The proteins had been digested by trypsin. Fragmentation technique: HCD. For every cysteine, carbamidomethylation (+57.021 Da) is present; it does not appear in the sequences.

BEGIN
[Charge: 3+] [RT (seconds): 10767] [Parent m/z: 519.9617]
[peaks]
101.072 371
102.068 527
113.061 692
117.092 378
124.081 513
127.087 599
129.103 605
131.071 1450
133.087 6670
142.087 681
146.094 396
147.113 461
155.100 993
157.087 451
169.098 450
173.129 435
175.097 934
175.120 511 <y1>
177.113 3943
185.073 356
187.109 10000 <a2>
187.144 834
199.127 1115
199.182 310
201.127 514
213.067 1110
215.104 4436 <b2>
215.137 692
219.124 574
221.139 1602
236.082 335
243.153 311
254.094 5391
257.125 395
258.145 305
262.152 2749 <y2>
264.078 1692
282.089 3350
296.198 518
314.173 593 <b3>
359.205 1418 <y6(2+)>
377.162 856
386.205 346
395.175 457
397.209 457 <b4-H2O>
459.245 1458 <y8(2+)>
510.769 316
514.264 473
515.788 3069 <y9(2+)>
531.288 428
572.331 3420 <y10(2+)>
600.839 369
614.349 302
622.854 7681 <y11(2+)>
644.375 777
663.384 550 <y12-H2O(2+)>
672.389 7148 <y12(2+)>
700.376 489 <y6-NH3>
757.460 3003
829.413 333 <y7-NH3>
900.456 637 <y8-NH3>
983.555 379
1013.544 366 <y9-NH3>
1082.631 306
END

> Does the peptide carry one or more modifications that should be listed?
None.

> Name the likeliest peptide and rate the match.
DVVTLLAEGLRESR
Conf.: high
Alternative assignments: none

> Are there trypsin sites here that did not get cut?
Missed after R11; count 1.

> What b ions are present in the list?
b2 and b3.